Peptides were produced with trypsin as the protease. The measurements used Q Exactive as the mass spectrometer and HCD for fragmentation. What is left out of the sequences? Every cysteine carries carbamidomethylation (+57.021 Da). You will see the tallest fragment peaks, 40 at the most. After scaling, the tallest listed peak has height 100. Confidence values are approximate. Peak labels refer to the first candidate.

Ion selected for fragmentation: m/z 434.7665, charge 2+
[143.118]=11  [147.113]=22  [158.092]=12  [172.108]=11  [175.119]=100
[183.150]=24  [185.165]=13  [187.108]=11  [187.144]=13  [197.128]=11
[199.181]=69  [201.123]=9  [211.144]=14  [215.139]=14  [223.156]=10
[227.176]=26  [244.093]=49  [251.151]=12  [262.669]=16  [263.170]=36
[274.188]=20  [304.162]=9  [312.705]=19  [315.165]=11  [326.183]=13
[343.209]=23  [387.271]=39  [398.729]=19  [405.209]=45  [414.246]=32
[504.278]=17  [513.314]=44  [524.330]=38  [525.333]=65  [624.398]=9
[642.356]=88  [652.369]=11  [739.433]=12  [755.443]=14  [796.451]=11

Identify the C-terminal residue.
R, that is, arginine.

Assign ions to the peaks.
175.119 = y1 +R | 343.209 = y3 +PA | 414.246 = y4 +A | 513.314 = y5 +V | 642.356 = y6 +E | 755.443 = y7 +L | 227.176 = b2 +LL | 158.092 = y1-NH3 | 326.183 = y3-NH3 | 199.181 = a2

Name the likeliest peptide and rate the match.
LLEVAPAR
Conf.: secure, 99%
Lower-ranked matches: none in contention

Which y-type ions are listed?
y1, y3, y4, y5, y6 and y7.